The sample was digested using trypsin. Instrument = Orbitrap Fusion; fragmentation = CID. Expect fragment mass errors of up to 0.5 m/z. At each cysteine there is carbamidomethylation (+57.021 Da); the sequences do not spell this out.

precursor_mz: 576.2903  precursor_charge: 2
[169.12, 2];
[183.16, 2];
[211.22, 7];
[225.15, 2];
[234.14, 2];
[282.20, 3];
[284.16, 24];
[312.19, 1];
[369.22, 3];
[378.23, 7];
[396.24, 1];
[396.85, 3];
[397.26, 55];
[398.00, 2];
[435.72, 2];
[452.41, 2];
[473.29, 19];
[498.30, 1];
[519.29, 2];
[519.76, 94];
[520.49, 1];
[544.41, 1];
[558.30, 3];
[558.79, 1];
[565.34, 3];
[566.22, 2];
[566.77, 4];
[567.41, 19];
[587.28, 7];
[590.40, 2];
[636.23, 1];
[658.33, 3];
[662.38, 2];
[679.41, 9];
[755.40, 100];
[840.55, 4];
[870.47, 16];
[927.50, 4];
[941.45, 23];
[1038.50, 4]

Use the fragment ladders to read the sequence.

Charge 2+ and m/z 576.2903 put the neutral mass of the precursor at 1150.566 Da.

The y ladder begins at 19.018 (water plus a proton) and is read from the C-terminus:
y? 473.29: +454.27 = an unresolved gap
y? 587.28: +113.99 = N
y? 658.33: +71.05 = A
y? 755.40: +97.07 = P
y? 870.47: +115.07 = D
y? 941.45: +70.98 = A
y? 1038.50: +97.05 = P
End of the y ladder to MH+: 113.07 = L/I

b fragments, read from the N-terminus, starting with one proton (1.007):
b2 211.22: +210.21 = maybe L/I + P; order not shown
b3 282.20: +70.98 = A
b4 397.26: +115.06 = D
b6 565.34: +168.08 = maybe A + P; order not shown
b7 679.41: +114.07 = N
From the last b ion to the whole peptide (MH+ - H2O): 454.15 = an unresolved gap

Together the steps give LPADPAN<gap 454.27>, with each open stretch written as its mass. L stands for leucine or isoleucine, which have the same mass.

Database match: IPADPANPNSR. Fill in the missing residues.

- PNSR: calculated 454.229, observed 454.27
Peptide mass: 1150.573 Da (calculated).

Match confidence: 99%
Explained peaks: 183.16 = a2, 211.22 = b2, 282.20 = b3, 369.22 = a4, 378.23 = y7^2, 397.26 = b4, 435.72 = y8^2, 473.29 = y4, 519.76 = y10^2, 565.34 = b6, 567.41 = prec-18^2, 587.28 = y5, 658.33 = y6, 662.38 = b7-17, 679.41 = b7, 755.40 = y7, 870.47 = y8, 941.45 = y9, 1038.50 = y10